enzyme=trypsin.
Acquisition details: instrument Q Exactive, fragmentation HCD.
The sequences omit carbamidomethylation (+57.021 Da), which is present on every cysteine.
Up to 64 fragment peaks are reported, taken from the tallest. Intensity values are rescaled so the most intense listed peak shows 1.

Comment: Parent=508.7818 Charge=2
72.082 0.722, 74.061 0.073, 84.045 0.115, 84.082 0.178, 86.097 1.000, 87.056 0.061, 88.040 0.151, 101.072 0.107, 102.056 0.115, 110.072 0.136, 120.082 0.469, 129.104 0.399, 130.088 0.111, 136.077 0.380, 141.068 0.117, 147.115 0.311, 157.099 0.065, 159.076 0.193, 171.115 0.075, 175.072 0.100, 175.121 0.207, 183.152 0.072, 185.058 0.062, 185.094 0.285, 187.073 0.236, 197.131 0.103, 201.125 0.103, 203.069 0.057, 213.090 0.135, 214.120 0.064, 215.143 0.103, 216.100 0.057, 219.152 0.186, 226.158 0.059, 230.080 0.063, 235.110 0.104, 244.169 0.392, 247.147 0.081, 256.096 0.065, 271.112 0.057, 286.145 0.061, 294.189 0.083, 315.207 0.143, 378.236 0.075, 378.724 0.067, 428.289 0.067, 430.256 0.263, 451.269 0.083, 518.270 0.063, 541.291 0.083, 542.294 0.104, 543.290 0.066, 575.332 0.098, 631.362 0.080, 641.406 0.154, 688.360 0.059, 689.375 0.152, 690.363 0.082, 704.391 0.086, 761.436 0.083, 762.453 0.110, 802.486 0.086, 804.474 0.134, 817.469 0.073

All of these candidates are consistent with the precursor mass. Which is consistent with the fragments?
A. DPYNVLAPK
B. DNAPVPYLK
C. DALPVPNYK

Answer: A (DPYNVLAPK). b and y ion matches: 8 for A, 3 for B and 3 for C.

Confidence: very high
Fragment assignments: {"immonium V": 72.082, "immonium K-NH3": 84.082, "immonium L/I": 86.097, "immonium N": 87.056, "a1": 88.040, "y1-H2O": 129.104, "y1-NH3": 130.088, "immonium Y": 136.077, "y1": 147.115, "a2": 185.094, "b2": 213.090, "internal-NV": 214.120, "y2-H2O": 226.158, "y2": 244.169, "y3": 315.207, "y4": 428.289, "y8^2": 451.269, "y6": 641.406, "y7": 804.474}